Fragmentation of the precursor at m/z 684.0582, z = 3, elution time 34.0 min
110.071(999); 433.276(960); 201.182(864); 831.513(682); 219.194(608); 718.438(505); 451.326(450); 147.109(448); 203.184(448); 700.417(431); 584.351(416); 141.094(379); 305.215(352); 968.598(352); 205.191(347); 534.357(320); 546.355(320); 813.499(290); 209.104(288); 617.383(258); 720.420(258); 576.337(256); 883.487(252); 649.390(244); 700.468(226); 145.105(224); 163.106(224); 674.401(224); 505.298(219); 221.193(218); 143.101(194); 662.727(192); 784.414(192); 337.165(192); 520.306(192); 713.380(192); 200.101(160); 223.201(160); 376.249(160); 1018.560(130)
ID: (itraq8)-QIATLHAQVADM(ox)K(itraq8)
How sure: 0.99
Modified residues: an iTRAQ 8-plex tag on the N-terminus, oxidation on M12 and an iTRAQ 8-plex tag on K13; Elemental formula: C75[13C]14H152N24[15N]2O26S; Precursor mass error: +1.2 ppm; Share of listed intensity explained: 58%; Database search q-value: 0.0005; Organism: Homo sapiens; Observed mass: 2049.153 Da; Residues the ladder does not order: D11-M12
What each peak is: 110.07 = imm(H), 433.28 = b1, 831.51 = b5, 718.44 = b4, 451.33 = y1, 700.42 = b4-H2O, 584.35 = b8²⁺, 305.22 = intact tag, 968.60 = b6, 534.36 = y2-CH4SO, 546.36 = b2, 813.50 = b5-H2O, 209.10 = HA internal, 617.38 = b3, 720.42 = y4-CH4SO, 883.49 = y5, 662.73 = precursor-CH4SO³⁺, 784.41 = y4, 520.31 = b7²⁺, 713.38 = y3, 200.10 = AQ internal

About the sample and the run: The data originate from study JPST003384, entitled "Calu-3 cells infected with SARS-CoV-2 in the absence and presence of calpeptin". The sample is from Homo sapiens. The peptides result from digestion with trypsin. The mass spectrometer was TripleTOF 5600.